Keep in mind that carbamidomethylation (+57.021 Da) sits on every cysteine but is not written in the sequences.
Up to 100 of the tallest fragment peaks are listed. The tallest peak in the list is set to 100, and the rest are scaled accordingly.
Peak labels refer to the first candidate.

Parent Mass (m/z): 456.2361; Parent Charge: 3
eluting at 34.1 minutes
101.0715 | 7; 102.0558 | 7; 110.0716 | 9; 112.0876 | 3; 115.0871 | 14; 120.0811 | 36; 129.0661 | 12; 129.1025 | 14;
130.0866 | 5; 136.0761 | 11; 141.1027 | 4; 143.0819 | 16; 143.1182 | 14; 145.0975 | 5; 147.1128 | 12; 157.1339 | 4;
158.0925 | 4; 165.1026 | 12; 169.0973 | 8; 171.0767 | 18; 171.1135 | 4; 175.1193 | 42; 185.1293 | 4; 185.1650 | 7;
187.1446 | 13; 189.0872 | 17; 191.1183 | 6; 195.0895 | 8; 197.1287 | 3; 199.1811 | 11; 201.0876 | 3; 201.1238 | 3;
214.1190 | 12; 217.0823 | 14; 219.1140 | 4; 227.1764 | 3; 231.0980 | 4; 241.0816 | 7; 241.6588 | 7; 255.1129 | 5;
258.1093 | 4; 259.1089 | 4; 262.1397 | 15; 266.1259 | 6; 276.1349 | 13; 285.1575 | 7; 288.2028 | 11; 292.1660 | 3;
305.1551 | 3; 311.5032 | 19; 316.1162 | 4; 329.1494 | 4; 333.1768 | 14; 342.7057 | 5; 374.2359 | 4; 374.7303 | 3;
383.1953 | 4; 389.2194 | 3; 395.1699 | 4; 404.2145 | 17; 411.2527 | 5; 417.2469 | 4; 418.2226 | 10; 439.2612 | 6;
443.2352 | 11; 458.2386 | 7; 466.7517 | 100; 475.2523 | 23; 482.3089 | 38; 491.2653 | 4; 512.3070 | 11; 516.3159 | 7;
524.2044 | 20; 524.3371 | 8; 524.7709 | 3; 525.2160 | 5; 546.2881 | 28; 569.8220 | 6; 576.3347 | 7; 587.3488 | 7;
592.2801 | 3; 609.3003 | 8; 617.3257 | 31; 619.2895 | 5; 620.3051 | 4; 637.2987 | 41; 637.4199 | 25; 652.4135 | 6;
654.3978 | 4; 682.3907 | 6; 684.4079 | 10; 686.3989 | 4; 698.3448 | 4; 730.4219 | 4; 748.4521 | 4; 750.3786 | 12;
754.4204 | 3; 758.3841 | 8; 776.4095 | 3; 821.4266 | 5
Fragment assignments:
ion	m/z
y1	147.1128
y2	262.1397
y3	333.1768
y4	404.2145
y5	475.2523
y6	546.2881
y7	617.3257
b2	195.0895
b3	266.1259
b4	395.1699
b5	524.2044
b6	637.2987
b7	750.3786
y1-H2O	129.1025
y1-NH3	130.0866
b6-H2O	619.2895
a6	609.3003
int. AAA	214.1190
int. AAD	258.1093
int. AAAA	285.1575
imm(E)	102.0558
imm(H)	110.0716
Putative peptide: GHAEELLAAAAADK
Certainty: confident
PTMs: none | Formula: C58H95N17O21 | Explained intensity: 29% | Backbone bonds with an ion: 12 of 13 | Species: Frankia alni | Neutral mass: 1365.686 Da | Order not fixed by the main ion series: G1-H2

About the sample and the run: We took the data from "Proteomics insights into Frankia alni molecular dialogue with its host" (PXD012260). The biological source of the sample is Frankia alni ACN14a. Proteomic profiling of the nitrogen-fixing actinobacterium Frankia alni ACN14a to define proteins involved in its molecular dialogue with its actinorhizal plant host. Sample details: strain: ACN14a. The proteins were cleaved with trypsin. Spectra were acquired on Q Exactive.